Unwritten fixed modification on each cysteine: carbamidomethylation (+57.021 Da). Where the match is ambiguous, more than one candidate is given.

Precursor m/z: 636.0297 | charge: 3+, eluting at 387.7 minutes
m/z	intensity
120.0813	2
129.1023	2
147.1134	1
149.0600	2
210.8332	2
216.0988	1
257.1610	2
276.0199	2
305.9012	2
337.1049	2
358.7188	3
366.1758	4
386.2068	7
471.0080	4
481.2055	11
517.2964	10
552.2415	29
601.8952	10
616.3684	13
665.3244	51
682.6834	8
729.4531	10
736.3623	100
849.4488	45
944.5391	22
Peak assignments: y1 +K at 147.11; y4 +LEQ at 517.30; y5 +V at 616.37; y6 +L at 729.45; y8 +SQ at 944.54; b3 +[+27.9949]-SLH at 366.18; b4 +D at 481.21; b5 +A at 552.24; b6 +L at 665.32; b7 +A at 736.36; b8 +I at 849.45; y1-H2O at 129.10; y2-H2O at 257.16; y3-H2O at 386.21; int. SQ at 216.10
Leading candidate: [+27.9949]-SLHDALAILSQLVLEQK
Match confidence: 0.80
Other candidates: S[+27.9949]LHDALAILSQLVLEQK (0.05)
Protein: CCT-beta (BN1205_103530, A0A125YLE5) | Location: 392-408 | Taxon: Toxoplasma gondii

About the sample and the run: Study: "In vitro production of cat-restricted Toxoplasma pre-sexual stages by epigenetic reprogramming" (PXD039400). The study's record names Homo sapiens and Toxoplasma gondii RH. The sample: strain: RH AP2XII-1 mAID / AP2XI-2 mAID; material: infected human foreskin fibroblast cells; genotype: AP2XII-1 and AP2XI-2 conditional double knockdown (auxin-inducible degron); treatment: indole-3-acetic acid (AP2 depletion); time: 48 h; medium: DMEM with 10% fetal bovine serum. Digested with trypsin. These spectra were measured on Q Exactive HF.